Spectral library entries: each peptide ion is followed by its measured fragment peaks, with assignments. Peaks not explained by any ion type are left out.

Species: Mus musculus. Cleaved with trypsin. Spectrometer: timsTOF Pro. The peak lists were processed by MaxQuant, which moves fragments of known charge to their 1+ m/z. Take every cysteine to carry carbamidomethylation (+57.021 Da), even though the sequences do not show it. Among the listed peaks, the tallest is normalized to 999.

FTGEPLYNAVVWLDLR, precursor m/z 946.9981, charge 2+
249.119 37 b2
288.115 72 internal TGE
288.134 46 b3-H2O
288.199 106 y2
306.143 46 b3
403.226 39 y3
407.188 181 a4
435.183 167 b4
488.248 103 internal PLYN
516.308 69 y4
532.232 29 b5
559.282 66 internal PLYNA
645.320 69 b6
658.354 139 internal PLYNAV
702.390 386 y5
780.391 66 a7
801.459 397 y6
808.383 171 b7
900.524 295 y7
971.564 201 y8
993.458 96 b9
1085.606 194 y9
1092.536 46 b10
1191.605 34 b11
1248.672 253 y10
1458.805 999 y12
1644.876 29 y14
1745.914 54 y15
Certainty: 99%